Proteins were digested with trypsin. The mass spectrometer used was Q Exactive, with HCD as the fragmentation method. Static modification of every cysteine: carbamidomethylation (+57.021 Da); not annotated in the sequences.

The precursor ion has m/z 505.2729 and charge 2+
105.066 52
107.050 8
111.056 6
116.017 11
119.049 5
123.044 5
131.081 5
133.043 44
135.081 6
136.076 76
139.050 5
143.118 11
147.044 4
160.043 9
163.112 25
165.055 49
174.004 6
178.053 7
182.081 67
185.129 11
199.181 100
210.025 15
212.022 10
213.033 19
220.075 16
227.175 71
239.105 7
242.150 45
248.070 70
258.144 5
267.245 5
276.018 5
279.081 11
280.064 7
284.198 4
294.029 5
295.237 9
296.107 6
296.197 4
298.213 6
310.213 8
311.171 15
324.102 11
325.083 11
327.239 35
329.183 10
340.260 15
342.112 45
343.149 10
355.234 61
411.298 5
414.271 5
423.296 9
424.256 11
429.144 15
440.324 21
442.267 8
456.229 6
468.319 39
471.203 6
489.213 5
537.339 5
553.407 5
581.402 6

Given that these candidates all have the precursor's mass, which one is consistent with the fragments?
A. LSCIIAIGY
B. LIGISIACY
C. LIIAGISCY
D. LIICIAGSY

C (LIIAGISCY).

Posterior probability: 99%
Peak annotations:
ion	m/z
y1	182.081
y2	342.112
y3	429.144
b2	227.175
b3	340.260
b4	411.298
b5	468.319
b6	581.402
y2-H2O	324.102
a2	199.181
a5	440.324
a6	553.407
int(IAG)	242.150
int(GIS)	258.144
int(IIA)	298.213
int(AGIS)	329.183
int(IIAG)	355.234
imm C(cam)	133.043
imm Y	136.076